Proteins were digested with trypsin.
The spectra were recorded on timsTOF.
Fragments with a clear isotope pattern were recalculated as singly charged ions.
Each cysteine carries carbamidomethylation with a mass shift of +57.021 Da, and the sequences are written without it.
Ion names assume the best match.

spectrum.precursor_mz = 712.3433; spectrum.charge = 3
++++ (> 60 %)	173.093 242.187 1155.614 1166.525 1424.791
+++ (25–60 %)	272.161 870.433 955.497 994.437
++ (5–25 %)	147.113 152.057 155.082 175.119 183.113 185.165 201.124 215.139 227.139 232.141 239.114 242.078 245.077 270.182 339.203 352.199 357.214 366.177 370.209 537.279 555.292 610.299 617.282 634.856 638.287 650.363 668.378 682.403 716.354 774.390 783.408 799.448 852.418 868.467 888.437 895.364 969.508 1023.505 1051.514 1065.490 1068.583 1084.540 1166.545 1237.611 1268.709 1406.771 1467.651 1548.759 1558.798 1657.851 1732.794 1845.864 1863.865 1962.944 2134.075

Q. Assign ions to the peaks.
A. 370.209 y3+ +HTL; 555.292 y5+ +GQ; 668.378 y6+ +L; 783.408 y7+ +D; 870.433 y8+ +S; 969.508 y9+ +V; 1084.540 y10+ +D; 1863.865 y16+; 1962.944 y17+ +V; 173.093 b2+ +TA; 272.161 b3+ +V; 774.390 b7+; 888.437 b8+ +N; 1051.514 b9+ +Y; 1166.525 b10+ +D; 1467.651 b13+ +VSD; 215.139 y2-H2O+; 352.199 y3-H2O+; 537.279 y5-H2O+; 650.363 y6-H2O+; 852.418 y8-H2O+; 1732.794 y15-H2O+; 1845.864 y16-H2O+; 155.082 b2-H2O+; 1023.505 a9+; 366.177 int. IDH

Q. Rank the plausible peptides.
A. TAVIDHHNYDVSDLGQHTL
Conf.: 0.99

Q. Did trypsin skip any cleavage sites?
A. No missed sites.

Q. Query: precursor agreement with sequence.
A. m/z (calc) = 712.3433; error = +0.1 ppm.